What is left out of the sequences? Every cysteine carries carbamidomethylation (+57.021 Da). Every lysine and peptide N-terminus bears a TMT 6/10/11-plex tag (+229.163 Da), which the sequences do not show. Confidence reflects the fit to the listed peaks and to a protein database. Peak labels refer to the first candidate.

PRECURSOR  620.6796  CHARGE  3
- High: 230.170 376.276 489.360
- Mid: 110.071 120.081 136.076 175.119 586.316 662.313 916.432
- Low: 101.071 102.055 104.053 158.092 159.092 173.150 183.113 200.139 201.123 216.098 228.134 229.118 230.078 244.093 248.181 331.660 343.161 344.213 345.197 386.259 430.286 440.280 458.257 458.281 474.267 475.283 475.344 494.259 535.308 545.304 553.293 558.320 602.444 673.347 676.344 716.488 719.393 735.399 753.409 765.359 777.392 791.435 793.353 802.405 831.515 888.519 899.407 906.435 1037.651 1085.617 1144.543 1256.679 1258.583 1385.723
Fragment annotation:
101.07 → immonium Q
230.17 → intact tag
343.16 → LDN internal
344.21 → b1
376.28 → y1
458.26 → b2
489.36 → y2
558.32 → a3
586.32 → b3
602.44 → y3
673.35 → b4
716.49 → y4
831.52 → y5
899.41 → b6-NH3
916.43 → b6
1144.54 → b8
1258.58 → b9
Candidates:
#1 NNQSQDLDNLIK (confidence 0.99)
Mods: only the fixed ones; Molecular formula: C73[13C]8H136N20[15N]2O27; Monoisotopic mass: 1859.0154 Da; Error: +0.8 ppm; Share of listed intensity explained: 49%; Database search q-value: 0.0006; Taxon: Homo sapiens; Stretches of unproven order: Q5-D6

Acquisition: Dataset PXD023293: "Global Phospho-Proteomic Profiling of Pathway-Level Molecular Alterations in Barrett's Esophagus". Organism: Homo sapiens. Conditions of this sample: material: esophageal biopsy; multiplexed: Barrett's esophagus, paired adjacent normal and non-Barrett's control biopsies. Peptides were produced with trypsin as the protease. MS used: Q Exactive HF-X. Fragment m/z values are singly charged equivalents where a charge could be assigned, and as recorded otherwise.